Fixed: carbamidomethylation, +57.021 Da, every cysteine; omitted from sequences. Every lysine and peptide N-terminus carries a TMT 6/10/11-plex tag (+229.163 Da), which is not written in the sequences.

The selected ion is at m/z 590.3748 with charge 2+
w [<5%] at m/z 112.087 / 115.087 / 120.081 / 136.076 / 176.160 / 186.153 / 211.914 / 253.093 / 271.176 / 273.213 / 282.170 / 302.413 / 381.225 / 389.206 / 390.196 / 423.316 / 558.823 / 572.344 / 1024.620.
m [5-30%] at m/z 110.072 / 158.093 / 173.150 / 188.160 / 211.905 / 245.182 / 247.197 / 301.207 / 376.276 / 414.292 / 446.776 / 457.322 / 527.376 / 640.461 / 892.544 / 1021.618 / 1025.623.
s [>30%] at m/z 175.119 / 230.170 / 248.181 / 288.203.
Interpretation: ALLLHDLR
Reliability: secure, 99%
PTMs: only the fixed ones
Source protein: ATP phosphoribosyltransferase regulatory subunit (hisZ, Q55267)
Precursor neutral mass: 1178.735 Da
Explained peaks: 175.119 (y1) | 288.203 (y2) | 301.207 (b1) | 414.292 (b2) | 527.376 (b3) | 640.461 (b4) | 892.544 (b6) | 446.776 (b6^2) | 158.093 (y1-17) | 271.176 (y2-17) | 273.213 (a1) | 110.072 (imm. H) | 112.087 (imm. R-17) | 230.170 (tag ion)

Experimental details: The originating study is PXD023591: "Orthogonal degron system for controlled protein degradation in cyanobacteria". Sample from Synechococcus elongatus PCC 7942 = FACHB-805. The study installs and optimizes an orthogonal degron system for inducible, controlled protein degradation in the cyanobacterium Synechococcus elongatus PCC 7942. Proteome-wide effects were assessed by TMT-labelled quantitative proteomics comparing uninduced cultures with cultures induced for 2 h and 4 h, three replicates each, all multiplexed in one run. Conditions of this sample: strain: PCC 7942; method: TMT labelling, nanoLC-MS/MS Q Exactive HF-X, HCD DDA; mixed conditions: uninduced, 2 h induced, 4 h induced degron system (3 replicates each). For digestion, trypsin was used.